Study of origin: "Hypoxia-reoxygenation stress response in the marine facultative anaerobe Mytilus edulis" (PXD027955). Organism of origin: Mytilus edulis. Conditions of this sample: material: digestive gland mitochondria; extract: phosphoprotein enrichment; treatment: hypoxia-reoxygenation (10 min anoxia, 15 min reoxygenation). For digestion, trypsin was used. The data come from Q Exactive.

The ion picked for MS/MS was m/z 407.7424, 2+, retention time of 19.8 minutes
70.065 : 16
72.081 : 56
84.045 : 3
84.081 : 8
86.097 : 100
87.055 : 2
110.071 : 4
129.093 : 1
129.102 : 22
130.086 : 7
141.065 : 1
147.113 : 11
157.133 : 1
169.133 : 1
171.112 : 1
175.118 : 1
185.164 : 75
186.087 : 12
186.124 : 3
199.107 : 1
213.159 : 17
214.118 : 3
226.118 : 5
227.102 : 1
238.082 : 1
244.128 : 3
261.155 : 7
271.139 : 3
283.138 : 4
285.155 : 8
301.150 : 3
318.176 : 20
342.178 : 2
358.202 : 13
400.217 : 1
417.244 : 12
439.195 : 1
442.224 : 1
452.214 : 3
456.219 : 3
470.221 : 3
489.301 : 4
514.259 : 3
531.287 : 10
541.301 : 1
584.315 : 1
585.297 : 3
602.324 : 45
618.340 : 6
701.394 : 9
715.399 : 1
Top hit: LVANVGNK
Match probability: 99%
Modifications: none; Formula: C35H63N11O11; Calculated mass: 813.4709 Da; Share of listed intensity explained: 85%; Cleavages seen: 7 of 7; Order taken from the database: none
Peak annotations: V immonium at 72.081; K-NH3 immonium at 84.081; L/I immonium at 86.097; N immonium at 87.055; y1-H2O at 129.102; y1-NH3 at 130.086; y1 at 147.113; int(VA) at 171.112; a2 at 185.164; int(AN) at 186.087; int(NV-CO) at 186.124; b2 at 213.159; int(NV) at 214.118; y2-NH3 at 244.128; y2 at 261.155; int(NVG) at 271.139; int(VAN) at 285.155; y3-NH3 at 301.150; y3 at 318.176; int(ANVG) at 342.178; y4-NH3 at 400.217; y4 at 417.244; y5-NH3 at 514.259; y5 at 531.287; y6-NH3 at 585.297; y6 at 602.324; y7 at 701.394